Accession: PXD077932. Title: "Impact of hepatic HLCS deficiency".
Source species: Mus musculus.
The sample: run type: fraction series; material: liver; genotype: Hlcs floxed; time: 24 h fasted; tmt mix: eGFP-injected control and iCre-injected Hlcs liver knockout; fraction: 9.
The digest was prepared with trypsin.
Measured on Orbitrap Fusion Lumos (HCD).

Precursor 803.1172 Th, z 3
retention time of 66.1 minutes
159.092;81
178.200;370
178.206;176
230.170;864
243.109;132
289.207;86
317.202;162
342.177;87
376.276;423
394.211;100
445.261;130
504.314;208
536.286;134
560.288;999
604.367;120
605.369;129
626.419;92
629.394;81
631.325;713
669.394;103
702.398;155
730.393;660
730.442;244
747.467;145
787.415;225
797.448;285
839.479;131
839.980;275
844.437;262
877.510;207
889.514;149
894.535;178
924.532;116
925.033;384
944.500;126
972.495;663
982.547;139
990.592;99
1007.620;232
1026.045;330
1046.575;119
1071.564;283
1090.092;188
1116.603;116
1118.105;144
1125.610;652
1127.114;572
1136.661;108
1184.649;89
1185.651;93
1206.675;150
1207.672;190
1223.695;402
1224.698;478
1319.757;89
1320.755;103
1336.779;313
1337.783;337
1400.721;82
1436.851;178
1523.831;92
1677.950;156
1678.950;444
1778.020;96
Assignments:
376.276 → y1 +K(tmt)
747.467 → y4 +TNR
894.535 → y5 +F
1007.620 → y6 +L
504.314 → y6++
1136.661 → y7 +E
1223.695 → y8 +S
1336.779 → y9 +L
1677.950 → y13
839.479 → y13++
924.532 → y15++ +AV
317.202 → b1 +(tmt)-S
445.261 → b2 +Q
560.288 → b3 +D
631.325 → b4 +A
730.393 → b5 +V
787.415 → b6 +G
844.437 → b7 +G
972.495 → b8 +Q
1071.564 → b9 +V
1184.649 → b10 +L
1400.721 → b12 +SE
629.394 → y3-NH3
730.442 → y4-NH3
877.510 → y5-NH3
990.592 → y6-NH3
1206.675 → y8-NH3
1319.757 → y9-NH3
289.207 → a1
702.398 → a5
944.500 → a8
797.448 → prec-NH3+++
243.109 → int(GGQ)
342.177 → int(VGGQ)
230.170 → intact tag
1185.651 → b10 13C
1207.672 → y8-NH3 13C
1224.698 → y8 13C
1320.755 → y9-NH3 13C
1337.783 → y9 13C
Shortlist:
1) (tmt)-SQDAVGGQVLSELFTNRK(tmt) (99%)
Mods: a TMT 6/10/11-plex tag on the N-terminus and a TMT 6/10/11-plex tag on K18 | Calculated monoisotopic mass: 2406.3273 Da | Precursor mass error: +1.0 ppm | Explained intensity: 67% | Bonds covered: 15 of 17 | Protein's organism: Mus musculus